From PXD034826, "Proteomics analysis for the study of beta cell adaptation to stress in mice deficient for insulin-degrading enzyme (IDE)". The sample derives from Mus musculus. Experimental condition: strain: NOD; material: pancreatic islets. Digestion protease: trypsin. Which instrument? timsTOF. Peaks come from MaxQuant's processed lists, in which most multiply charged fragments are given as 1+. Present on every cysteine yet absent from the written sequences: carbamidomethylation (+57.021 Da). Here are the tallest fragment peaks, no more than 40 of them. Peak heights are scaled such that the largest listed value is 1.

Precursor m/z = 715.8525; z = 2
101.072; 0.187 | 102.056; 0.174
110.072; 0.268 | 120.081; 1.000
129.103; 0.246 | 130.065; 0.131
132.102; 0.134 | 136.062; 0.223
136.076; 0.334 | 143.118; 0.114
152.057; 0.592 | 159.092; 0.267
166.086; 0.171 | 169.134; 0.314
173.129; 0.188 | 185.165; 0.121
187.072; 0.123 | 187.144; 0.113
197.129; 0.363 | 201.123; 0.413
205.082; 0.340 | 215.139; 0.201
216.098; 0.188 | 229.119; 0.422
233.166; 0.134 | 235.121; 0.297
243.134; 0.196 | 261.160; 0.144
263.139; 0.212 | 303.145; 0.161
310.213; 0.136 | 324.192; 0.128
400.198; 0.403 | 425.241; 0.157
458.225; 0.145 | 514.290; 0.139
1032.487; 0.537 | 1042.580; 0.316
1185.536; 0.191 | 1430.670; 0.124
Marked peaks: y2 +DA (205.08), y5 +PVI (514.29), b2 +NT (216.10), b4 +LE (458.23), y2-H2O (187.07), Imm-E (102.06), Imm-W (159.09)
Candidate: NTLEWCLPVIDA
Posterior probability: 75%
Observed mass: 1429.690 Da